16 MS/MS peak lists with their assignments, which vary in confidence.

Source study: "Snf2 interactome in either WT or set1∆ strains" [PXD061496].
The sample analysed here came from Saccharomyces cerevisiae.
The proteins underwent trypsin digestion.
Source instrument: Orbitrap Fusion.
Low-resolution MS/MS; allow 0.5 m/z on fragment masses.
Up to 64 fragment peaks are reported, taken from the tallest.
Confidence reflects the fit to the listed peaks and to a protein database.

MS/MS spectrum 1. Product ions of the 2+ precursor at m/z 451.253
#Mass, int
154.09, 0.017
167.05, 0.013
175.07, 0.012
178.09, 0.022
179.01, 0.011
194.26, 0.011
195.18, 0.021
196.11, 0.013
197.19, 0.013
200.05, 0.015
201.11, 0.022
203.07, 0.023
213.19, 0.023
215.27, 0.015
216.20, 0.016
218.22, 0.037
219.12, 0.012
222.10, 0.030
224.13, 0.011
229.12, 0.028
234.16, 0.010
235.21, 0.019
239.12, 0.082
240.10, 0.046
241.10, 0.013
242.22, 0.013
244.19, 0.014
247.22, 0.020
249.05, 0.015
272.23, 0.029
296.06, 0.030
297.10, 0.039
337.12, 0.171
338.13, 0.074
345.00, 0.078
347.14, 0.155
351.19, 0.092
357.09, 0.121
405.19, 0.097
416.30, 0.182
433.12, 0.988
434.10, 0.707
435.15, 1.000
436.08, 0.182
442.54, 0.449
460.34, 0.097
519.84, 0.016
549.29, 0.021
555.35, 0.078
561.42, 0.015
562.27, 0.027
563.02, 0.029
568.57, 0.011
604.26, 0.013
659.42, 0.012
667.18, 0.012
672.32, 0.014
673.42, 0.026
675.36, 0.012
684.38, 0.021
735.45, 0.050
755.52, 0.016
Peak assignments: 218.22 y2; 347.14 y3; 460.34 y4; 673.42 y6; 337.12 y6 2+; 229.12 b2; 555.35 b5; 684.38 b6; 442.54 precursor-H2O 2+
Peptide matches:
* (+27.99)-LSNVLEAK - probable, 85%

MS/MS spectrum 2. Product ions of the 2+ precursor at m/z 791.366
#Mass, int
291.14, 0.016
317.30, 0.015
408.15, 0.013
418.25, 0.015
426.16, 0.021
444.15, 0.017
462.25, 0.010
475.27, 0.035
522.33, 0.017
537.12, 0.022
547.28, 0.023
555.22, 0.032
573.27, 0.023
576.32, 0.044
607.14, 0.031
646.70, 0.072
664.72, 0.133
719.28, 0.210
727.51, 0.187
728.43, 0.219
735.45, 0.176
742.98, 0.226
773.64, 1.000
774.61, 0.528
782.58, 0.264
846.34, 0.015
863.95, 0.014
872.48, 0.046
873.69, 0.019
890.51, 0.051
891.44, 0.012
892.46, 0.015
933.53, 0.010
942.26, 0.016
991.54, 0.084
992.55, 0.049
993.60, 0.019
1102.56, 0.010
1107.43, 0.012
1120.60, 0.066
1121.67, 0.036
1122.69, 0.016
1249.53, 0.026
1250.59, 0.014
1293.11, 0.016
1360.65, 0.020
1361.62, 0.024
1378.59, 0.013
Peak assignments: 418.25 y4; 475.27 y5; 576.32 y6; 890.51 y9; 991.54 y10; 1120.60 y11; 1249.53 y12; 719.28 y14 2+; 1107.43 b11; 1378.59 b14; 872.48 y9-H2O; 1102.56 y11-H2O; 444.15 b5-H2O; 573.27 b6-H2O; 1361.62 b14-NH3; 782.58 precursor-H2O 2+; 891.44 y9 13C; 992.55 y10 13C; 1121.67 y11 13C; 1250.59 y12 13C
Peptide matches:
* SGSTEETT(+27.99)ANTGTIGK - favoured, 70%
* SGSTEETTANT(+27.99)GTIGK - outside chance, 15%

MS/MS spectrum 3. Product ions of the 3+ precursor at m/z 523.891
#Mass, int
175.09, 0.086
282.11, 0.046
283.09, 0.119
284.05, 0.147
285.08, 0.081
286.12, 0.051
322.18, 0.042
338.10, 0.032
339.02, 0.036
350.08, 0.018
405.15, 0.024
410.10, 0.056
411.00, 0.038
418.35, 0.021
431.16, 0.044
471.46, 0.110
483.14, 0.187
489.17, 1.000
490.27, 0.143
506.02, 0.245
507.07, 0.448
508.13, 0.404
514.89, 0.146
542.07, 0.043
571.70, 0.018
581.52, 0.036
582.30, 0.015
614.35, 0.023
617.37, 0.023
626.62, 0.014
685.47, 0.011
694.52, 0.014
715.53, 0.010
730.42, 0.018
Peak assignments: 175.09 y1; 322.18 y2; 283.09 y4 2+; 418.35 y3-NH3; 431.16 y7-H2O 2+
Peptide matches:
* STEQ(+0.98)DEAEDEIFR - outside chance, 30%

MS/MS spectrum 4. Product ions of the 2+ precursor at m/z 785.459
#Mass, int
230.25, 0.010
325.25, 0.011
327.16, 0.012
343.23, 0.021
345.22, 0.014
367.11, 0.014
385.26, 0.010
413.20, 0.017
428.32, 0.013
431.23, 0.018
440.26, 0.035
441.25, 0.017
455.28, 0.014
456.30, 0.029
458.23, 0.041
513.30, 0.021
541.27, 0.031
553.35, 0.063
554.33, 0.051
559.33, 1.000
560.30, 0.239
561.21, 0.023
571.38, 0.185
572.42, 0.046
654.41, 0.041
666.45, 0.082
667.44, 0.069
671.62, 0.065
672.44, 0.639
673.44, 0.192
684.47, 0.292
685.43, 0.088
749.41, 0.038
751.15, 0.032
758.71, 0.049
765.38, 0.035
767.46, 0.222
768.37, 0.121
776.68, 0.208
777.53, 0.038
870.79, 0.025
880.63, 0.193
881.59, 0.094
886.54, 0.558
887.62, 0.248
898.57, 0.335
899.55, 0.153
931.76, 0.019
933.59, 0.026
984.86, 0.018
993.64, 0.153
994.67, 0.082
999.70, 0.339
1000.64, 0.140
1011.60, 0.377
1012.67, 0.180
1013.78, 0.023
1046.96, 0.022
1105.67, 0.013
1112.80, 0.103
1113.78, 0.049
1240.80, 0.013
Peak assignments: 559.33 y5; 672.44 y6; 886.54 y8; 999.70 y9; 1112.80 y10; 671.62 y12 2+; 458.23 b4; 571.38 b5; 684.47 b6; 898.57 b8; 1011.60 b9; 541.27 y5-H2O; 654.41 y6-H2O; 440.26 b4-H2O; 553.35 b5-H2O; 666.45 b6-H2O; 880.63 b8-H2O; 993.64 b9-H2O; 767.46 b7-H2O or y7-H2O; 776.68 precursor-H2O 2+; 560.30 y5 13C; 572.42 b5 13C; 673.44 y6 13C; 685.43 b6 13C; 881.59 b8-H2O 13C; 887.62 y8 13C; 899.55 b8 13C; 1000.64 y9 13C; 1012.67 b9 13C; 1113.78 y10 13C
Peptide matches:
* LDTQLITLLPS(+27.99)SLK - uncertain, 45%
* LDTQLITLLPSS(+27.99)LK - uncertain, 45%

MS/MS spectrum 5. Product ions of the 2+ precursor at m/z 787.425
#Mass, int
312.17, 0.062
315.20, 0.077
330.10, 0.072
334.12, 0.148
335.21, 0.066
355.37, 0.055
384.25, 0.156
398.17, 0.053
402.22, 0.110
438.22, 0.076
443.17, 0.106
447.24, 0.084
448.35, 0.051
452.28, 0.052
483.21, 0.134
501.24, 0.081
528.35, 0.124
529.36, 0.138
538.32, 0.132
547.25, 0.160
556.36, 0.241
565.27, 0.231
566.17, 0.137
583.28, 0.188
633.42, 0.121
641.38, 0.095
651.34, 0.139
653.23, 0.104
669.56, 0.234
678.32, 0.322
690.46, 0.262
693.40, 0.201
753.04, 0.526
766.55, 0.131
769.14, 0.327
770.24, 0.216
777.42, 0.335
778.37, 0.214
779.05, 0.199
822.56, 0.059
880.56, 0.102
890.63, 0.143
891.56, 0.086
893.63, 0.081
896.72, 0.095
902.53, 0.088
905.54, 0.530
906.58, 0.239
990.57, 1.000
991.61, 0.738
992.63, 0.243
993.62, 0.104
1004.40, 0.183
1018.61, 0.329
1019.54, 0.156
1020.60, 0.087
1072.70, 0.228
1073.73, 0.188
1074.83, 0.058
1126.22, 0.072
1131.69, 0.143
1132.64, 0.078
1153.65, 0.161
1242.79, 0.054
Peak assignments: 678.32 y6; 905.54 y8; 1018.61 y9; 1131.69 y10; 330.10 b3; 443.17 b4; 556.36 b5; 669.56 b6; 896.72 b8; 547.25 y5-NH3; 312.17 b3-H2O; 538.32 b5-H2O; 651.34 b6-H2O; 766.55 b7-NH3; 528.35 a5; 641.38 a6; 906.58 y8 13C; 1019.54 y9 13C; 1132.64 y10 13C
Peptide matches:
* LSEIILNINNS(+27.99)TSK - outside chance, 25%
* LSEIILNINNSTS(+27.99)K - outside chance, 10%
* LSEIILNINNST(+27.99)SK - outside chance, 5%

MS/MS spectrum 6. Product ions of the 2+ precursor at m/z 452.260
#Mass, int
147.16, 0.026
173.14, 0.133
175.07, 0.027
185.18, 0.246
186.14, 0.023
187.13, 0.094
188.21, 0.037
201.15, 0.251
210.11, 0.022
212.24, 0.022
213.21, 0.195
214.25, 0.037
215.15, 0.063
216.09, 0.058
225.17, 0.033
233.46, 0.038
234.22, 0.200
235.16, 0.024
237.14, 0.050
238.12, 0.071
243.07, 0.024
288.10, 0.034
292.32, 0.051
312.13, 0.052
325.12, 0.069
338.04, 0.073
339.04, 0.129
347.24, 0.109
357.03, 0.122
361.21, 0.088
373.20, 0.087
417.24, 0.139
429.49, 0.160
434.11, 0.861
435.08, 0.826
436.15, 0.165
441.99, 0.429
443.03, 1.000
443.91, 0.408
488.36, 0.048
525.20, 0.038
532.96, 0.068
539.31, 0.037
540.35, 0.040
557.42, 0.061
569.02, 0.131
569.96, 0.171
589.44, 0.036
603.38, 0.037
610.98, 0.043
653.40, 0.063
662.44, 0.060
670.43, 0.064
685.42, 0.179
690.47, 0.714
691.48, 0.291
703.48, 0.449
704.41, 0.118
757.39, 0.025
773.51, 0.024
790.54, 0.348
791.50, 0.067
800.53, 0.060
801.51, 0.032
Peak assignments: 147.16 y1; 234.22 y2; 347.24 y3; 703.48 y6; 790.54 y7; 201.15 b2; 670.43 b6; 757.39 b7; 685.42 y6-H2O; 773.51 y7-NH3; 312.13 b3-H2O; 539.31 b5-H2O; 540.35 b5-NH3; 653.40 b6-NH3; 173.14 a2; 443.03 precursor-H2O 2+; 704.41 y6 13C; 791.50 y7 13C
Peptide matches:
* LST(+27.99)NLISK - probable, 85%

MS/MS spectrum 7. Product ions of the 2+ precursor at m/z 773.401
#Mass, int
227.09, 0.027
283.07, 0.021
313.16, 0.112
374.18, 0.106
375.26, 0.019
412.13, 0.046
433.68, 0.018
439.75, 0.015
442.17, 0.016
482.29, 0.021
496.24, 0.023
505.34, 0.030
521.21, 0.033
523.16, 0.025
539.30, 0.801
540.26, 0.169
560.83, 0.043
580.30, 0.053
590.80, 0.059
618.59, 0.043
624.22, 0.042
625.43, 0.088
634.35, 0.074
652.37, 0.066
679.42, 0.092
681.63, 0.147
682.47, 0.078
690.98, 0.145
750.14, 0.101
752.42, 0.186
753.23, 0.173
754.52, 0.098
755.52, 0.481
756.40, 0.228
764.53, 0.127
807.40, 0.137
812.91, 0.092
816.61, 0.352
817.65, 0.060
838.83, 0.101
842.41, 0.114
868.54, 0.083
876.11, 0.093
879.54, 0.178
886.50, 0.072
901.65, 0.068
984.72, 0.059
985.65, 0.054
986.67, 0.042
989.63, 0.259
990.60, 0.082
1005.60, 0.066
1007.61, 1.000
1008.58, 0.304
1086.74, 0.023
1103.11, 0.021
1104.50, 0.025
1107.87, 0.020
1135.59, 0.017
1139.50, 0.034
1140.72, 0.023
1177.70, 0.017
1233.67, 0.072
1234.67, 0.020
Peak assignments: 313.16 y2; 442.17 y3; 539.30 y4; 652.37 y5; 580.30 b5; 679.42 b6; 807.40 b7; 1007.61 b9; 1104.50 b10; 1233.67 b11; 690.98 b12 2+; 521.21 y4-H2O; 634.35 y5-H2O; 989.63 b9-H2O; 1086.74 b10-H2O; 764.53 precursor-H2O 2+; 540.26 y4 13C; 1008.58 b9 13C; 1234.67 b11 13C
Peptide matches:
* IHSIEVQSLPEFF - secure, 99%

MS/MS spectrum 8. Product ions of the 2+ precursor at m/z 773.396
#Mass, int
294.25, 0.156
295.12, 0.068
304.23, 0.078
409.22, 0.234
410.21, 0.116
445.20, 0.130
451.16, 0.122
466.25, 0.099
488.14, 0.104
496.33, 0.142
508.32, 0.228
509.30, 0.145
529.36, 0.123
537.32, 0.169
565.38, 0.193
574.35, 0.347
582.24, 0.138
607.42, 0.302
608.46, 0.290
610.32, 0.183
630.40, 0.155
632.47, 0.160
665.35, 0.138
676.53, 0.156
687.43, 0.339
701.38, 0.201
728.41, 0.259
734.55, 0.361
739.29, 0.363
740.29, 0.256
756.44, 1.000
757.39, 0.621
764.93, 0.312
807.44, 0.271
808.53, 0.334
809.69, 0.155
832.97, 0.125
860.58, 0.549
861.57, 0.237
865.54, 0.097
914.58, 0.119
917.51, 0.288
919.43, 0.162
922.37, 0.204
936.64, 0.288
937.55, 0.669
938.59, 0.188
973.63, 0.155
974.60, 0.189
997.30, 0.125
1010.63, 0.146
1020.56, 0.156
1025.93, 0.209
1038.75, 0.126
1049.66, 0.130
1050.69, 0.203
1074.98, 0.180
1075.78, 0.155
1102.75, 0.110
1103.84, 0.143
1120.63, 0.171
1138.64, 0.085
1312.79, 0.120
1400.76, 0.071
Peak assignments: 294.25 y2; 409.22 y3; 508.32 y4; 607.42 y5; 807.44 y7; 936.64 y8; 1049.66 y9; 610.32 b5; 739.29 b6; 1020.56 b9-H2O; 582.24 a5
Peptide matches:
* (+27.99)-FSSFIESIVVDFK - favoured, 75%
* FSS(+27.99)FIESIVVDFK - outside chance, 10%
* FS(+27.99)SFIESIVVDFK - outside chance, 10%

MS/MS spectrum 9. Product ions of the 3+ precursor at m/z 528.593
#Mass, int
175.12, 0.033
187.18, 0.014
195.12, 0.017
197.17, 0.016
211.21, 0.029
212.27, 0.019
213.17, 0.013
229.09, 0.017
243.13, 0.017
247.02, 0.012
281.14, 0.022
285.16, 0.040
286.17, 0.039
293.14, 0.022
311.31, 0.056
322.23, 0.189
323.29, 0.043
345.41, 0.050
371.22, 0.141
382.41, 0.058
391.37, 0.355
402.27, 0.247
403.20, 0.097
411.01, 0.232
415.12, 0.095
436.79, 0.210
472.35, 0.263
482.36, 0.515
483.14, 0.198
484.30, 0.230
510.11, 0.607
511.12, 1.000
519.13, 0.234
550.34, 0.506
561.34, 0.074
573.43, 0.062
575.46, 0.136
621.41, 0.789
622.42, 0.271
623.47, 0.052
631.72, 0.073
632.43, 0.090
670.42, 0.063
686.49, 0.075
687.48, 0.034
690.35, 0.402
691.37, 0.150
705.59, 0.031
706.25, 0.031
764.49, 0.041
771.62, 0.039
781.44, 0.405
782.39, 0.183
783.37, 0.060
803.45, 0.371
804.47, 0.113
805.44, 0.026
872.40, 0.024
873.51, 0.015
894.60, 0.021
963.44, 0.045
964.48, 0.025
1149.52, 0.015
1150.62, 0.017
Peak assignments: 175.12 y1; 411.01 y6 2+; 1149.52 y9; 575.46 y9 2+; 1150.62 b10; 402.27 y6-H2O 2+; 415.12 b4-H2O or y3-NH3; 511.12 y8 2+ or b9 2+; 690.35 y5 or b6
Peptide matches:
* YATPKEAMEETRR via the M+2 peak - probable, 90%

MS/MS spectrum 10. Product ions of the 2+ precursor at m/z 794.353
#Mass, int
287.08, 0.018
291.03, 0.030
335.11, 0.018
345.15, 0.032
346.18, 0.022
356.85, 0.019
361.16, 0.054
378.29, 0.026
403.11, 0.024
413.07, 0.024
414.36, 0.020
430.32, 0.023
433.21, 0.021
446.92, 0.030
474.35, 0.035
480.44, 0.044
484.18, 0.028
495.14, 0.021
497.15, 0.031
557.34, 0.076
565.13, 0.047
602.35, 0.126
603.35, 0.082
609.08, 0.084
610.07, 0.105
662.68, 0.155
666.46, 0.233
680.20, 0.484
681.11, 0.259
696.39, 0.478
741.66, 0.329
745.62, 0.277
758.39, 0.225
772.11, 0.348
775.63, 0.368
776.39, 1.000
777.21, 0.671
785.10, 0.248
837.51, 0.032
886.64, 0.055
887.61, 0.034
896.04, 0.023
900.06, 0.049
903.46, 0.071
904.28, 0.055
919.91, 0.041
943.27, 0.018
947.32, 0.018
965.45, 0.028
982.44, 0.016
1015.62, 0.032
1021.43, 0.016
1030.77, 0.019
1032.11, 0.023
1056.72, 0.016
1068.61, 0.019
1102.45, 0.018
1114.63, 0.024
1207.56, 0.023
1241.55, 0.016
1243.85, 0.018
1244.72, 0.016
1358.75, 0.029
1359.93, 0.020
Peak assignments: 361.16 y3; 772.11 y7; 1114.63 y10; 345.15 b3; 474.35 b4; 785.10 precursor-H2O 2+
Peptide matches:
* (+57.02)-TDAEEGRAPQDGER - outside chance, 25%
* TD(+57.02)AEEGRAPQDGER - outside chance, 10%

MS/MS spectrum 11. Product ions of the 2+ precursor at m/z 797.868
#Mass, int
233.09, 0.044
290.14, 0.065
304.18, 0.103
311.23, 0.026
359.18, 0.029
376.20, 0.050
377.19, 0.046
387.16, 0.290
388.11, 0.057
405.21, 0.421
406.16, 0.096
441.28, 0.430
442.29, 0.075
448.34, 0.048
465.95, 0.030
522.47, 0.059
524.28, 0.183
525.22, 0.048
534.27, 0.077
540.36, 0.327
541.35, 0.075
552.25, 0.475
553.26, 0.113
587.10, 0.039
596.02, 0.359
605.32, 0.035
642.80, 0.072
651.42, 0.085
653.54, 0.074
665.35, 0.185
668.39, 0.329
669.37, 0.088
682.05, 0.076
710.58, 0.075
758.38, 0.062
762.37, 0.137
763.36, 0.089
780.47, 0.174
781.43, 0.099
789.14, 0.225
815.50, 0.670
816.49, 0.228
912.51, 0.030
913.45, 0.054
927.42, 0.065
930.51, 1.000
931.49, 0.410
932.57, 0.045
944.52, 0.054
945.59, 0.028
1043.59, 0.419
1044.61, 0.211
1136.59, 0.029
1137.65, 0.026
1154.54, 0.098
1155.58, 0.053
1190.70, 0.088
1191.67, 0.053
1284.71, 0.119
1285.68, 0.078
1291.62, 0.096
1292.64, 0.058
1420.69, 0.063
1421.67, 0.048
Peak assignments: 304.18 y2; 441.28 y3; 540.36 y4; 668.39 y5; 815.50 y6; 930.51 y7; 465.95 y7 2+; 1043.59 y8; 1190.70 y9; 596.02 y9 2+; 653.54 y10 2+; 682.05 y11 2+; 710.58 y12 2+; 233.09 b2; 290.14 b3; 405.21 b4; 552.25 b5; 665.35 b6; 780.47 b7; 927.42 b8; 1154.54 b10; 1291.62 b11; 1420.69 b12; 651.42 y5-NH3; 912.51 y7-H2O; 913.45 y7-NH3; 387.16 b4-H2O; 534.27 b5-H2O; 762.37 b7-H2O; 1136.59 b10-H2O; 524.28 a5; 789.14 precursor-H2O 2+; 388.11 b4-H2O 13C; 406.16 b4 13C; 442.29 y3 13C; 541.35 y4 13C; 553.26 b5 13C; 669.37 y5 13C; 781.43 b7 13C; 816.49 y6 13C; 931.49 y7 13C; 1044.61 y8 13C; 1155.58 b10 13C; 1191.67 y9 13C; 1292.64 b11 13C; 1421.67 b12 13C
Peptide matches:
* (+27.99)-FGGDFLDFQVHER - probable, 85%

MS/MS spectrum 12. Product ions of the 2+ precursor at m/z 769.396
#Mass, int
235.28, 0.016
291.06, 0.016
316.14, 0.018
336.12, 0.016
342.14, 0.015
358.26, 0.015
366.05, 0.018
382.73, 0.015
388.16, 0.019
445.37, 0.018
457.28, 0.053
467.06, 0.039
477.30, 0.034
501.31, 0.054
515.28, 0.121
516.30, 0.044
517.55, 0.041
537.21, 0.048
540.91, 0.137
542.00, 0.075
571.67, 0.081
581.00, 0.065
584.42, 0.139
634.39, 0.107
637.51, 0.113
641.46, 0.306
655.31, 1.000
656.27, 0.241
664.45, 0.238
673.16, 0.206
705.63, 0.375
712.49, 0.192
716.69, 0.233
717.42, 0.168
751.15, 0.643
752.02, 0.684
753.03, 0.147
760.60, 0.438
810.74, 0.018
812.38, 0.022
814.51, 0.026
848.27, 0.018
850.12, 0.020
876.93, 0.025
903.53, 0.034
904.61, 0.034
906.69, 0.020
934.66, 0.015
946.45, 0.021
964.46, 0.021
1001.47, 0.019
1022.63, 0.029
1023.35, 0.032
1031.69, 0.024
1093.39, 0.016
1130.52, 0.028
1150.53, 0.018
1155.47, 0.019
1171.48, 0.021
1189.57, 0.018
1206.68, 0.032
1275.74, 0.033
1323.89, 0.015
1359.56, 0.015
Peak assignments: 903.53 y7; 1031.69 y8; 581.00 y9 2+; 1275.74 y10; 964.46 b8; 1206.68 b10; 946.45 b8-H2O; 760.60 precursor-H2O 2+
Peptide matches:
* YVDEQSKNELK(+57.02)K - outside chance, 35%

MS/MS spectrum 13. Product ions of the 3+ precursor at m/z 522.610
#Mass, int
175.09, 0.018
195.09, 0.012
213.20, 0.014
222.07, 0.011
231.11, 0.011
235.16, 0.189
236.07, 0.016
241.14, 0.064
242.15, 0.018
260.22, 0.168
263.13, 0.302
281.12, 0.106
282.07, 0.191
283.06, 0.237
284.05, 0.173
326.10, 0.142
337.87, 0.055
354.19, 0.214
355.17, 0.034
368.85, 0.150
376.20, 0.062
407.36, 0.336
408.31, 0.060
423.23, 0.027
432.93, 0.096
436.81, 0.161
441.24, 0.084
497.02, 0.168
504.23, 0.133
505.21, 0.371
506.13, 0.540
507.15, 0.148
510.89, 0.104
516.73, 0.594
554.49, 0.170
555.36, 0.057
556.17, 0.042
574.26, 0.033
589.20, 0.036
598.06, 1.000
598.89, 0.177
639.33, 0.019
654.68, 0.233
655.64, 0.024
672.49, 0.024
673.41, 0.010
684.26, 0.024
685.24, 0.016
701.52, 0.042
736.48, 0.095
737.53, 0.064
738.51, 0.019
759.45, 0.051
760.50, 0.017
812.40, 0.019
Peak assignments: 260.22 y2; 736.48 y6; 368.85 y6 2+; 432.93 y7 2+; 497.02 y8 2+; 554.49 y9 2+; 598.06 y10 2+; 654.68 y11 2+; 436.81 y11 3+; 574.26 b5; 241.14 b2-H2O; 354.19 b3-H2O; 441.24 b4-H2O; 684.26 b6-H2O; 701.52 b12-H2O 2+; 516.73 precursor-H2O 3+; 355.17 b3-H2O 13C
Peptide matches:
* EEISDQKPIEHIK - probable, 90%

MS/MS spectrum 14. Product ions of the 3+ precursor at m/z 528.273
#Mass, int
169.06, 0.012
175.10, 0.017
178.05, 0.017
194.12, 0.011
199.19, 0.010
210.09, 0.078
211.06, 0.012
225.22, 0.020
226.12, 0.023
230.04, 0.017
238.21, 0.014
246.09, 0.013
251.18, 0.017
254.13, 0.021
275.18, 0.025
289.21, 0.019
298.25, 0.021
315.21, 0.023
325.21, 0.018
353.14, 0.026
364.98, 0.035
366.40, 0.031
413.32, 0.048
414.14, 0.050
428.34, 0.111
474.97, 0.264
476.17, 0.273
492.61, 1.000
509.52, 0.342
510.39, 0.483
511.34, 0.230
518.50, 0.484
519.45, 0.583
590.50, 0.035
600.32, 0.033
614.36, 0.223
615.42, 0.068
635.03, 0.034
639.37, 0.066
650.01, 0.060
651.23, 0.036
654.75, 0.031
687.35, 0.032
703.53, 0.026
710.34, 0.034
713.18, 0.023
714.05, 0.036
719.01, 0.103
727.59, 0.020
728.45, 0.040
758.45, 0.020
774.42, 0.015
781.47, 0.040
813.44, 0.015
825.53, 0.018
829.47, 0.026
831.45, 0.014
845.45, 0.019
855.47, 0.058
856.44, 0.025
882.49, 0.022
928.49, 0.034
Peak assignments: 315.21 y3; 687.35 y7; 855.47 y9; 428.34 y9 2+; 492.61 y10 2+; 650.01 y13 2+; 714.05 y14 2+; 476.17 y14 3+; 600.32 b5; 728.45 b6; 413.32 b7 2+; 635.03 b12 2+; 719.01 b14 2+; 298.25 y3-NH3; 856.44 y9 13C
Peptide matches:
* (+27.99)-KKDEAKPADDAAPAK - uncertain, 45%
* K(+27.99)KDEAKPADDAAPAK - outside chance, 30%
* KK(+27.99)DEAKPADDAAPAK - outside chance, 10%

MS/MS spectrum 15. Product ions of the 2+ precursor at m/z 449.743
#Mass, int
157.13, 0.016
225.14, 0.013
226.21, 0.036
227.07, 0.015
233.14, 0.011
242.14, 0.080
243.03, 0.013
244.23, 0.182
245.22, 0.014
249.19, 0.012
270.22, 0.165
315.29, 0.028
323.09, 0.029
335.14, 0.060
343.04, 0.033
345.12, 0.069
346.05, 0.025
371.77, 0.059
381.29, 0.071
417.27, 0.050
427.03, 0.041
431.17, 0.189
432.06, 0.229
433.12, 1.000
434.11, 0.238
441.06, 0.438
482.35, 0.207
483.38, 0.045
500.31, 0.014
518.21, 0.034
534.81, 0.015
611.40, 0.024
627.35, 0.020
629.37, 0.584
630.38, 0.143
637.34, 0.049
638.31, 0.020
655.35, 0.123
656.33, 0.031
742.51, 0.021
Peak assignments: 244.23 y2; 381.29 y3; 482.35 y4; 629.37 y5; 315.29 y5 2+; 742.51 y6; 371.77 y6 2+; 157.13 b1; 270.22 b2; 417.27 b3; 518.21 b4; 655.35 b5; 226.21 y2-H2O; 611.40 y5-H2O; 500.31 b4-H2O; 637.34 b5-H2O; 242.14 a2; 627.35 a5; 441.06 precursor-H2O 2+; 483.38 y4 13C; 630.38 y5 13C; 656.33 b5 13C
Peptide matches:
* (+27.99)-QIFTHPK - probable, 90%

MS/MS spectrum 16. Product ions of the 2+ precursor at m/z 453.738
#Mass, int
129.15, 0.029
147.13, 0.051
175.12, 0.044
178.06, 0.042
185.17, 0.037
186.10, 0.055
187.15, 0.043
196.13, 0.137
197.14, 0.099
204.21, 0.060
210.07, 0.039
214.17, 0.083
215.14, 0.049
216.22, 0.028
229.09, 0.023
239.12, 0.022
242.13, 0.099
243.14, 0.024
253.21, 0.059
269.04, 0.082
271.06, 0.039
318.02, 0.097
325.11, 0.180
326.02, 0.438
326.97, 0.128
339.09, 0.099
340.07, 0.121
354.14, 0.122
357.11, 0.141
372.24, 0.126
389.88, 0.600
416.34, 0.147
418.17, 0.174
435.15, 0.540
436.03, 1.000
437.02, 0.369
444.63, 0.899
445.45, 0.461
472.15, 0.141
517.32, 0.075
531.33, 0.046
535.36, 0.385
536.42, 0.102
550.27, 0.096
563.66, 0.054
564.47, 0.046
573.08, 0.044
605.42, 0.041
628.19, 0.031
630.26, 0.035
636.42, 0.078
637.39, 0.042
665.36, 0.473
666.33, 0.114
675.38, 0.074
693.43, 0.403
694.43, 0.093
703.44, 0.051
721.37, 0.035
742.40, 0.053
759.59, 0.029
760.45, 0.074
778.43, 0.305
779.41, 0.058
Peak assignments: 147.13 y1; 204.21 y2; 535.36 y5; 636.42 y6; 693.43 y7; 214.17 b2; 271.06 b3; 372.24 b4; 703.44 b7; 760.45 b8; 129.15 y1-H2O; 517.32 y5-H2O; 196.13 b2-H2O; 253.21 b3-H2O; 354.14 b4-H2O; 742.40 b8-H2O; 444.63 precursor-H2O 2+; 536.42 y5 13C; 637.39 y6 13C; 694.43 y7 13C
Peptide matches:
* (+27.99)-GKGTPSFGK - favoured, 70%
* GK(+27.99)GTPSFGK - outside chance, 15%